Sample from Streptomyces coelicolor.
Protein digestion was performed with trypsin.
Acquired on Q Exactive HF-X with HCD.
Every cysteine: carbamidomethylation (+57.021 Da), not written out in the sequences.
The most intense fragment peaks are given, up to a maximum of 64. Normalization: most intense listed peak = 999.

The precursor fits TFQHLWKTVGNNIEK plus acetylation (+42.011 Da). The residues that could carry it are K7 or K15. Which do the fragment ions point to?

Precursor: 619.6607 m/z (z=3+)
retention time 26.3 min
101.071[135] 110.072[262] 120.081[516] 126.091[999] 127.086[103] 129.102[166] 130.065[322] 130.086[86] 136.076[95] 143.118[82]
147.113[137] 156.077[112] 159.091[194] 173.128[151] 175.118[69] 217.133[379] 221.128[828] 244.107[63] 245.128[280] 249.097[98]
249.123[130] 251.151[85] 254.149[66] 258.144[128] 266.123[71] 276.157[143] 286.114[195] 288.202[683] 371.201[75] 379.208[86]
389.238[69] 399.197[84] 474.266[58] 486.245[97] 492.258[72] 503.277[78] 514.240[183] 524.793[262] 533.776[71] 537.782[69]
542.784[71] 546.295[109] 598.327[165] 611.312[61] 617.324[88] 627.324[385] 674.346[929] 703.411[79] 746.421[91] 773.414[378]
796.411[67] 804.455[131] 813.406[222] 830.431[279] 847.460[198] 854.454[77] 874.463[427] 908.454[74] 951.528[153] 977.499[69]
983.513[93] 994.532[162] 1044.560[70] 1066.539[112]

ion(s): y6 at 674.346, y7 at 773.414 and y8 at 874.463 | fits: K7 | does not fit: K15. Answer: K7 (TFQHLWK(+42.01)TVGNNIEK).

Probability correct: 0.99
Fragment annotation: 101.071 = immonium Q, 110.072 = immonium H, 120.081 = immonium F, 126.091 = immonium K(ac)-NH3, 129.102 = y1-H2O, 130.086 = y1-NH3, 143.118 = immonium K(ac), 147.113 = y1, 159.091 = immonium W, 221.128 = a2, 249.123 = b2, 251.151 = internal HL, 258.144 = y2-H2O, 266.123 = internal QH, 276.157 = y2, 286.114 = internal GNN, 379.208 = internal QHL, 389.238 = y3, 399.197 = internal GNNI, 486.245 = a4, 492.258 = b7++, 503.277 = y4, 514.240 = b4, 533.776 = b8-H2O++, 542.784 = b8++, 617.324 = y5, 627.324 = b5, 674.346 = y6, 773.414 = y7, 796.411 = y13-NH3++, 813.406 = b6, 874.463 = y8, 983.513 = b7, 1044.560 = y9, 1066.539 = b8-H2O